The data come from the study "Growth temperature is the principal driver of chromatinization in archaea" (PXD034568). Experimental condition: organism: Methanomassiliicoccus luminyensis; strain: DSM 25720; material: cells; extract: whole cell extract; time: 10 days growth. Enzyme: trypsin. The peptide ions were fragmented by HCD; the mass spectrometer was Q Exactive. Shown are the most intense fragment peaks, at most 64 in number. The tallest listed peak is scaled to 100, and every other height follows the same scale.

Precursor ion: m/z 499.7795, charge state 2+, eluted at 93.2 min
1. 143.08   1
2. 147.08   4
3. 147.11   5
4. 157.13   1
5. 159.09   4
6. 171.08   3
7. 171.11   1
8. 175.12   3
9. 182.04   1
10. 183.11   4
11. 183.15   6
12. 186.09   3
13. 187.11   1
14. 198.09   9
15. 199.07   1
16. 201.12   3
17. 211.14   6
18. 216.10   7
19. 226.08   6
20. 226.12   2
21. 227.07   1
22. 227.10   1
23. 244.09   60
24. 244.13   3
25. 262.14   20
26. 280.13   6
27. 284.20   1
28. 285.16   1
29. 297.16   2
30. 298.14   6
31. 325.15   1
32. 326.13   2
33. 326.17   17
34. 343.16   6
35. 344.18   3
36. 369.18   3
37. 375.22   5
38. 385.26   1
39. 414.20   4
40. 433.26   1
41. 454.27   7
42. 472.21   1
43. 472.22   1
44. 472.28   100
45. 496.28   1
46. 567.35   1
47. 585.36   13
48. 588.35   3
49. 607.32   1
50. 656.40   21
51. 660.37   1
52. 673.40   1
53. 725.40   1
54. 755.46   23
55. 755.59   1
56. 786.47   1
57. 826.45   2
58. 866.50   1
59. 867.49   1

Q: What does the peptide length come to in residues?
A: 9 residues in total.

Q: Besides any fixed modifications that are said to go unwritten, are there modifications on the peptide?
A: No, nothing to report.

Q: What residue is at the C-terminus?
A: K, lysine.

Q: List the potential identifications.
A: DQVAIPLDK (confident)

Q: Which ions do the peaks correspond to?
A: 147.11 y1, 262.14 y2, 375.22 y3, 472.28 y4, 585.36 y5, 656.40 y6, 755.46 y7, 244.09 b2, 343.16 b3, 414.20 b4, 244.13 y2-H2O, 454.27 y4-H2O, 567.35 y5-H2O, 866.50 y8-NH3, 433.26 y8-H2O(2+), 226.08 b2-H2O, 227.07 b2-NH3, 325.15 b3-H2O, 326.13 b3-NH3, 216.10 a2, 171.11 int VA, 183.15 int IP-CO, 211.14 int IP, 284.20 int VAI, 326.17 int PLD

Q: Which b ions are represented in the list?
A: b2, b3 and b4.

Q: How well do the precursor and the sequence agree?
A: The m/z calculates to 499.7795, so the error is 0.0 ppm.